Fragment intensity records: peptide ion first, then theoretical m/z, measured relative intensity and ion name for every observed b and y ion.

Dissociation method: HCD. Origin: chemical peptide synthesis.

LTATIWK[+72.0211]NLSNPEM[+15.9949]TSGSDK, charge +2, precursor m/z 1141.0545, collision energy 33
215.139 16 b2
387.224 29 b4
493.225 28 y5
500.308 16 b5
594.273 43 y6
741.308 16 y7
967.404 100 y9
1081.447 21 y10
1168.479 56 y11
1395.606 48 y13

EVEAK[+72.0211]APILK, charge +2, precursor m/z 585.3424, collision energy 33
147.113 30 y1
229.118 27 b2
260.197 40 y2
315.161 2 b5++
358.161 6 b3
371.247 8 y6++
373.281 5 y3
406.766 4 y7++
470.334 100 y4
541.371 84 y5
741.487 38 y6
812.524 46 y7
941.567 53 y8

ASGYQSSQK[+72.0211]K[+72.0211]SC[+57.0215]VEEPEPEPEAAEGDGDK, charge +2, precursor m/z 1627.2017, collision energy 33
319.161 12 y3
491.210 28 y5
620.252 21 y6
691.289 26 y7
762.326 24 y8
988.422 100 y10
1214.517 62 y12
1440.613 35 y14

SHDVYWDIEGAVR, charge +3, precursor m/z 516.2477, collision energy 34
175.119 68 y1
225.098 24 b2
274.187 8 y2
340.125 40 b3
345.224 6 y3
402.246 86 y4
439.194 48 b4
531.289 100 y5
602.257 35 b5
644.373 22 y6
759.400 17 y7
788.336 5 b6
903.363 35 b7
1016.447 3 b8

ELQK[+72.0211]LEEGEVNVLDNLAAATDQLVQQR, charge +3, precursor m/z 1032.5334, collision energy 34
175.119 25 y1
243.134 8 b2
303.178 20 y2
371.193 13 b3
431.236 58 y3
494.265 2 y8++
530.305 36 y4
564.775 3 b9++
571.309 36 b4
614.309 4 b10++
643.389 16 y5
671.330 6 b11++
684.393 24 b5
720.864 10 b12++
771.447 44 y6
777.406 2 b13++
813.435 16 b6
886.474 35 y7
942.478 12 b7
948.483 4 b16++
987.522 68 y8
999.499 6 b8
1058.559 81 y9
1128.542 22 b9
1129.596 95 y10
1200.633 100 y11
1227.610 13 b10
1313.717 10 y12
1341.653 8 b11
1427.760 8 y13
1440.722 14 b12
1542.787 12 y14
1655.871 7 y15

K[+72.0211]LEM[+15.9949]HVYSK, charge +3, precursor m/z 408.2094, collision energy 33
147.113 77 y1
199.108 12 y3++
234.145 100 y2
314.207 26 b2
317.171 25 y5++
364.176 19 b5++
390.689 17 y6++
397.208 92 y3
443.250 26 b3
455.210 12 y7++
496.277 62 y4
511.752 12 y8++
633.336 37 y5
727.344 21 b5
780.371 8 y6
826.413 5 b6

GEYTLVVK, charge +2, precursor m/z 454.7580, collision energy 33
147.113 57 y1
187.071 74 b2
246.181 70 y2
345.250 43 y3
350.135 3 b3
426.247 3 y7++
458.334 38 y4
559.381 73 y5
722.445 100 y6
762.403 3 b7